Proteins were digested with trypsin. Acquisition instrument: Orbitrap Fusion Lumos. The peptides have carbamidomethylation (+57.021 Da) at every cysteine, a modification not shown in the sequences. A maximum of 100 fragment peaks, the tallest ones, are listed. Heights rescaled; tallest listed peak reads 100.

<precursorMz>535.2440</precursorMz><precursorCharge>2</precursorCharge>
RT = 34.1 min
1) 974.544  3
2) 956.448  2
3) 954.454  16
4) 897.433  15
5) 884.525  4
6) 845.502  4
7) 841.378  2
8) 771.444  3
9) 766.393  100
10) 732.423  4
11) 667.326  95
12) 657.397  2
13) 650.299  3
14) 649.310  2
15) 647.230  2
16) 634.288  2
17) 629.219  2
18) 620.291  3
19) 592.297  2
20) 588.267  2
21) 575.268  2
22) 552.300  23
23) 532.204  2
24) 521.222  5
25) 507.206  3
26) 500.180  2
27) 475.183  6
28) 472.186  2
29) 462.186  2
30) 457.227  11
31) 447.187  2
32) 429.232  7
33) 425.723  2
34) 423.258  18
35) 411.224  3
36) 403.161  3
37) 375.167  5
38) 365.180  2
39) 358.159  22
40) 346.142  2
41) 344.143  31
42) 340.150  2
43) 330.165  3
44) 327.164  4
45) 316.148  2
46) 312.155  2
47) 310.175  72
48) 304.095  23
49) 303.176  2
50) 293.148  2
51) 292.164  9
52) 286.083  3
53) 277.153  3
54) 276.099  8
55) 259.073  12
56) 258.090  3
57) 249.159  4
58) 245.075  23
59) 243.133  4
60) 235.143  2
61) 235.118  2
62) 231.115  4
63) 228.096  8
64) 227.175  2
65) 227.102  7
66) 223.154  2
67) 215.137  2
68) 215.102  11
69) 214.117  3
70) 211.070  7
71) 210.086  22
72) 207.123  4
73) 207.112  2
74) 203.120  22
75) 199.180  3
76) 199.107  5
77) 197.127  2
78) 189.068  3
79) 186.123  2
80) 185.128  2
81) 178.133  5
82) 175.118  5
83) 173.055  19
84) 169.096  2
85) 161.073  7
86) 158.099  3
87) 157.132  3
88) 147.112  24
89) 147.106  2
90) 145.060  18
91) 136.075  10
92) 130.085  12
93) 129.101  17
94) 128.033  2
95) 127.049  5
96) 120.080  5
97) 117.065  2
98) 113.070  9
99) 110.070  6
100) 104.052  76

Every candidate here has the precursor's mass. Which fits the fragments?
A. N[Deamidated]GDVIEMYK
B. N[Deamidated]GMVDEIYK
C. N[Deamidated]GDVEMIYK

B
How many b and y ions does each candidate match? 5 for A, 12 for B and 7 for C.

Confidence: high, 99%
Annotated peaks: {"imm. M": 104.052, "y1-H2O": 129.101, "y1-NH3": 130.085, "imm. Y": 136.075, "a2": 145.060, "y1": 147.112, "int(GM-CO)": 161.073, "b2": 173.055, "int(GM)": 189.068, "int(MV-CO)": 203.120, "int(VD)": 215.102, "int(EI-CO)": 215.137, "int(MV)": 231.115, "int(EI)": 243.133, "int(DE)": 245.075, "int(IY-CO)": 249.159, "a3": 276.099, "int(IY)": 277.153, "b3-H2O": 286.083, "y2-H2O": 292.164, "y2-NH3": 293.148, "b3": 304.095, "y2": 310.175, "int(DEI-H2O)": 340.150, "int(VDE)": 344.143, "int(MVD)": 346.142, "int(DEI)": 358.159, "a4": 375.167, "b4": 403.161, "y3": 423.258, "int(VDEI)": 457.227, "int(MVDE)": 475.183, "b5-H2O": 500.180, "int(DEIY)": 521.222, "y4": 552.300, "b6-H2O": 629.219, "b6": 647.230, "y5-H2O": 649.310, "y5-NH3": 650.299, "y5": 667.326, "y6": 766.393, "y7": 897.433, "y8": 954.454}